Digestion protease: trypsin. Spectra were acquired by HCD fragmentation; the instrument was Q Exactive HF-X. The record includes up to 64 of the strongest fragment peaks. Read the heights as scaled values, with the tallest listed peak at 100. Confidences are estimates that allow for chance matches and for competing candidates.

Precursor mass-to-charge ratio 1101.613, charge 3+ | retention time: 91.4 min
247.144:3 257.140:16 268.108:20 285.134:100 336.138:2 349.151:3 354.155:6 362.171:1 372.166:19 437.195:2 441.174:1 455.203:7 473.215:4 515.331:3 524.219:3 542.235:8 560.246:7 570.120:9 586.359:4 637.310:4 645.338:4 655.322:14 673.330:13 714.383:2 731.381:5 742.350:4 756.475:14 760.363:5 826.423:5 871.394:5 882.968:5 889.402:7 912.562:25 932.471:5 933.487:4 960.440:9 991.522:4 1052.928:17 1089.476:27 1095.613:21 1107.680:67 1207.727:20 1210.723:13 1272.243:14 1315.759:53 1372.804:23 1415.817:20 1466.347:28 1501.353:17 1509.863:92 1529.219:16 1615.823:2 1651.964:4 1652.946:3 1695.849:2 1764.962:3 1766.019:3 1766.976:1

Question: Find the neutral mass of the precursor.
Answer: First m/z − 1.00728, then × 3: 3301.817 Da.

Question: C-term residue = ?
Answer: Arginine, written R.

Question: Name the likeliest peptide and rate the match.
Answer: FHSTSISEAEPPRVLITGGLGQLGVGLANLLR
How sure: near certain

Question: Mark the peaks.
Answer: a2 257.14; b2 285.13; b3-H2O 354.16; b3 372.17; b4-H2O 455.20; b4 473.22; y4 515.33; b5-H2O 542.24; b5 560.25; y5 586.36; a6 645.34; b6-H2O 655.32; b6 673.33; b7-H2O 742.35; y7 756.48; b7 760.36; b15^2+ 826.42; b8-H2O 871.39; b16^2+ 882.97; b8 889.40; y9 912.56; b17^2+ 933.49; b9 960.44; b10 1089.48; precursor-H2O^3+ 1095.61; y22^2+ 1107.68; y24^2+ 1207.73; y12 1210.72; y25^2+ 1272.24; y26^2+ 1315.76; y28^2+ 1415.82; y29^2+ 1466.35; y30-NH3^2+ 1501.35; y30^2+ 1509.86; y17 1651.96; b16 1764.96

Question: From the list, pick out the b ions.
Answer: b2, b3, b4, b5, b6, b7, b8, b9, b10, b15, b16 and b17.

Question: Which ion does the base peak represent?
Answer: The signal at m/z 285.134 corresponds to b2, namely the first 2 residues (FH), charge 1+.

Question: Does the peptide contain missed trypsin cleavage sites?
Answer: 1 found, after R13.

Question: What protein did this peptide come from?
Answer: L-threonine 3-dehydrogenase, mitochondrial (Tdh, Q8K3F7), residues 45 to 76.